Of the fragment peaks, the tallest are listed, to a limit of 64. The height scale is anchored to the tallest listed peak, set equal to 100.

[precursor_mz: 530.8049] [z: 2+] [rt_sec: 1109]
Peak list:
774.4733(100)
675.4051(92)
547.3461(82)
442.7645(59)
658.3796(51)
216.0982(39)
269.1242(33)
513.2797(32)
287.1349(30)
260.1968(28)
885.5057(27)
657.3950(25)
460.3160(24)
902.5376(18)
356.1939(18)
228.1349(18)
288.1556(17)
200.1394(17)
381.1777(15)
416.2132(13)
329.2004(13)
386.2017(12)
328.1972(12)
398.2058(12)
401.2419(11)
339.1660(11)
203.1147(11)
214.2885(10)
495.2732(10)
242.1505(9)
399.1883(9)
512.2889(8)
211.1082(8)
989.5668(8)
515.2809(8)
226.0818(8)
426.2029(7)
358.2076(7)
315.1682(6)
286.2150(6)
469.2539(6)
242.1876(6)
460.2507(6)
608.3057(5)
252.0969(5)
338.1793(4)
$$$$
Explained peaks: [(200.14, "internal QV-CO"), (216.10, "internal SQ"), (228.13, "internal QV"), (242.19, "y2-H2O"), (260.20, "y2"), (269.12, "b3-H2O"), (287.13, "b3"), (288.16, "internal SK(lac)"), (315.17, "internal SQV"), (329.20, "y5-H2O^2"), (356.19, "internal QVQ"), (358.21, "a4"), (386.20, "b4"), (398.21, "internal QSK(lac)-H2O"), (401.24, "internal SK(lac)L"), (416.21, "internal QSK(lac)"), (442.76, "y7-H2O^2"), (460.32, "y3"), (515.28, "internal VQSK(lac)"), (547.35, "y4"), (657.40, "y5-H2O"), (658.38, "y5-NH3"), (675.41, "y5"), (774.47, "y6"), (885.51, "y7-NH3"), (902.54, "y7"), (989.57, "y8")]
Candidates, best first:
* ASQVQSK(lac)LK (prob. 75%)
Precursor neutral mass: 1059.595 Da

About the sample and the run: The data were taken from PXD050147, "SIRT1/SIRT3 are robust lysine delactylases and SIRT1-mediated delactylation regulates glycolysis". Sample organism: Homo sapiens. Experimental condition: strain: HepG2; material: cells; health: hepatoblastoma; genotype: SIRT1 knockout; extract: lysine lactylation peptide enrichment (pan anti-Kla). Proteins were digested with trypsin. Instrument used: Q Exactive HF. Fragmentation used: HCD.